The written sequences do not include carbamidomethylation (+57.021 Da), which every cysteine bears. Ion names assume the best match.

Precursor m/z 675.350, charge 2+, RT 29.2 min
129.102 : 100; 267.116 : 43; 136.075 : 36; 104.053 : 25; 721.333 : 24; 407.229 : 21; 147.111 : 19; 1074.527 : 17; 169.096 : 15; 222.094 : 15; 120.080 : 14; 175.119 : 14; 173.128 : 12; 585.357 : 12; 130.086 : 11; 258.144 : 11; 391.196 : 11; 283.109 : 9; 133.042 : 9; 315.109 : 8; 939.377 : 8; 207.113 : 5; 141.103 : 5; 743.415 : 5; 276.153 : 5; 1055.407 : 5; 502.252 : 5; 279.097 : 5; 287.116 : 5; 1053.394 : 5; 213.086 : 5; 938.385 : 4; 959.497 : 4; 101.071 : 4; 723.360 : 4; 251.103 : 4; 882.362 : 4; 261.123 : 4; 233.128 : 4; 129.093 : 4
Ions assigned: 147.111 y1; 276.153 y2; 585.357 y5; 743.415 y7; 959.497 y9; 391.196 b3; 1074.527 b10; 129.102 y1-H2O; 130.086 y1-NH3; 258.144 y2-H2O; 120.080 F immonium
Best candidate: FKDTDGTPLVEK
Estimated confidence: very likely, 90%
Modified residues: none
Calculated monoisotopic mass: 1348.6874 Da
Explained intensity: 41%
Bonds covered: 5 of 11
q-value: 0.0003
Protein: 6-phosphogluconate dehydrogenase, decarboxylating (PANT1444_LOCUS8760, A0A7S0EHA0)
Protein positions: 262-273
Precursor neutral mass: 1348.685 Da
Residues the ladder does not order: F1-D3, T4-D5, G6-T7, P8-V10

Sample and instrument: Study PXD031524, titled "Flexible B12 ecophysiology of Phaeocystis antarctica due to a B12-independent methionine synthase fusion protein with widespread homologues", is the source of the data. Species: Phaeocystis antarctica. Tryptic digests of culture proteins; trap and C18 reverse-phase nano-LC (140 min gradient) on a Q Exactive Orbitrap, data-dependent top-10 MS2, label-free. Digest: trypsin. The spectra were recorded on Q Exactive.